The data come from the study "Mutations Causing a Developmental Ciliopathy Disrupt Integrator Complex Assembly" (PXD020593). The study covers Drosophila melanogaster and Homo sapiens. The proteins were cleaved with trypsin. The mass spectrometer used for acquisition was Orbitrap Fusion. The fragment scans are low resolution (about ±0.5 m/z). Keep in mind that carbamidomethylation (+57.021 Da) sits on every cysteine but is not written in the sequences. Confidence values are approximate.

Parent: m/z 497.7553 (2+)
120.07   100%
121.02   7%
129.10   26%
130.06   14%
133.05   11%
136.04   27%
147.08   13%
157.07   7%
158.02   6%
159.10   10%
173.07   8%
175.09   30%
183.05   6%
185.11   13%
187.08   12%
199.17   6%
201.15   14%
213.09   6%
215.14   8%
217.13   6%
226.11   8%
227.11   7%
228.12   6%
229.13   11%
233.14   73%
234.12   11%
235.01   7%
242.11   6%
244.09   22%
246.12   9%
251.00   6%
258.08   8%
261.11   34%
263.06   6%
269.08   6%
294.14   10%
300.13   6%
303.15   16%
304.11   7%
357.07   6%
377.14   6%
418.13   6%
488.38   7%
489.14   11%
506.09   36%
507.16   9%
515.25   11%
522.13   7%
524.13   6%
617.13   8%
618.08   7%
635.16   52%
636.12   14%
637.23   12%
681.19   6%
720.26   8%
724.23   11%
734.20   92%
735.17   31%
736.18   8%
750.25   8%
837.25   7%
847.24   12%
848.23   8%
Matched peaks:
y1-H2O 157.07
y1 175.09
a2 233.14
b2 261.11
y3-NH3 418.13
y4 506.09
y4 M+1 507.16
y5-H2O 617.13
y5 635.16
y5 M+1 636.12
y6 734.20
y6 M+1 735.17
y7 847.24
y7 M+1 848.23
Peptide matches:
  FLVEAMER (near certain)
Formula: C44H71N11O13S; Precursor mass error: +0.7 ppm; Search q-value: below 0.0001; Protein match: Ubiquitin carboxyl-terminal hydrolase 36 (scny, Q9VRP5); Residues: 268-275; Organism: Drosophila melanogaster; Observed mass: 993.496 Da; Residues whose order the peaks leave open: A5-E7